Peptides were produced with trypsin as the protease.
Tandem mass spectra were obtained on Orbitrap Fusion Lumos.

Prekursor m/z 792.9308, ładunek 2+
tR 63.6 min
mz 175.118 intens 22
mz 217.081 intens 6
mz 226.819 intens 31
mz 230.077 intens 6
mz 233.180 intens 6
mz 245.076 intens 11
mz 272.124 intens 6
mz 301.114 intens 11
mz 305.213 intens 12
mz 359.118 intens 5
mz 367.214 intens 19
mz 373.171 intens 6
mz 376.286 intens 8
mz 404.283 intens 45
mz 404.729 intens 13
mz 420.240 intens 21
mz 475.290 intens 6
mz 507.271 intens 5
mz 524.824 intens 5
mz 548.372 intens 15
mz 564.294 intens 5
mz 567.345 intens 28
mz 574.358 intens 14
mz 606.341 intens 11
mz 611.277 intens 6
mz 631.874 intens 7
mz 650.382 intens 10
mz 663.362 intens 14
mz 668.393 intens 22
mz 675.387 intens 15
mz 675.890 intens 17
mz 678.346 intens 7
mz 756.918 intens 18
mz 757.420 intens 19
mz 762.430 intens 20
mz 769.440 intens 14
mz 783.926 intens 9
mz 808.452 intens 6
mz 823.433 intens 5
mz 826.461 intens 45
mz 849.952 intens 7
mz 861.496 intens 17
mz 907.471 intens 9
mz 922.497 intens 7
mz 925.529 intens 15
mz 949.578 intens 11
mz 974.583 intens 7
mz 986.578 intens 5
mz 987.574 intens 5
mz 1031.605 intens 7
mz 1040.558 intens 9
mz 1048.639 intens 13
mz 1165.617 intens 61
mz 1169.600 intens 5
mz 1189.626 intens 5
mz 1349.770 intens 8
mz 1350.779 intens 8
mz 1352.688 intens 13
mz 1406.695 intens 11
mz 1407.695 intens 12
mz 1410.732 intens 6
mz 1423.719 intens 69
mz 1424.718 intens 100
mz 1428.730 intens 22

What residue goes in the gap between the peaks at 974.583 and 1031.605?
The residue mass of glycine (G) is 57.021, which matches the gap of 57.022.

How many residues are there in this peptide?
The peptide is 12 residues long.

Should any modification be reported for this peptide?
Yes, record a TMTpro tag on the N-terminus.

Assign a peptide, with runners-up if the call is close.
(tmtpro)-DGSVVVLGYTDR (confidence 99%)

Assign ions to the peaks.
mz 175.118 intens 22 [y1]
mz 217.081 intens 6 [unknown]
mz 226.819 intens 31 [unknown]
mz 230.077 intens 6 [unknown]
mz 233.180 intens 6 [unknown]
mz 245.076 intens 11 [unknown]
mz 272.124 intens 6 [unknown]
mz 301.114 intens 11 [unknown]
mz 305.213 intens 12 [whole tag]
mz 359.118 intens 5 [unknown]
mz 367.214 intens 19 [unknown]
mz 373.171 intens 6 [unknown]
mz 376.286 intens 8 [unknown]
mz 404.283 intens 45 [unknown]
mz 404.729 intens 13 [unknown]
mz 420.240 intens 21 [b1]
mz 475.290 intens 6 [unknown]
mz 507.271 intens 5 [unknown]
mz 524.824 intens 5 [unknown]
mz 548.372 intens 15 [unknown]
mz 564.294 intens 5 [b3]
mz 567.345 intens 28 [unknown]
mz 574.358 intens 14 [unknown]
mz 606.341 intens 11 [unknown]
mz 611.277 intens 6 [y5]
mz 631.874 intens 7 [unknown]
mz 650.382 intens 10 [unknown]
mz 663.362 intens 14 [b4]
mz 668.393 intens 22 [unknown]
mz 675.387 intens 15 [unknown]
mz 675.890 intens 17 [unknown]
mz 678.346 intens 7 [unknown]
mz 756.918 intens 18 [unknown]
mz 757.420 intens 19 [unknown]
mz 762.430 intens 20 [b5]
mz 769.440 intens 14 [unknown]
mz 783.926 intens 9 [precursor-H2O 2+]
mz 808.452 intens 6 [unknown]
mz 823.433 intens 5 [y7]
mz 826.461 intens 45 [unknown]
mz 849.952 intens 7 [unknown]
mz 861.496 intens 17 [b6]
mz 907.471 intens 9 [unknown]
mz 922.497 intens 7 [y8]
mz 925.529 intens 15 [unknown]
mz 949.578 intens 11 [unknown]
mz 974.583 intens 7 [b7]
mz 986.578 intens 5 [unknown]
mz 987.574 intens 5 [unknown]
mz 1031.605 intens 7 [b8]
mz 1040.558 intens 9 [unknown]
mz 1048.639 intens 13 [unknown]
mz 1165.617 intens 61 [y11]
mz 1169.600 intens 5 [unknown]
mz 1189.626 intens 5 [unknown]
mz 1349.770 intens 8 [unknown]
mz 1350.779 intens 8 [unknown]
mz 1352.688 intens 13 [unknown]
mz 1406.695 intens 11 [unknown]
mz 1407.695 intens 12 [unknown]
mz 1410.732 intens 6 [b11]
mz 1423.719 intens 69 [unknown]
mz 1424.718 intens 100 [unknown]
mz 1428.730 intens 22 [unknown]
Likely interfering peptide: (tmtpro)-VYTTGVDENANDAYSDVVSGTRPK(tmtpro), charge 4, m/z 792.41; its peaks: y2 548.372, b2 567.345, b3 668.393, b4 769.440, b5 826.461, b6 925.529, y6 949.578, b7 1040.558, y7 1048.639, b8 1169.600, y10 1349.770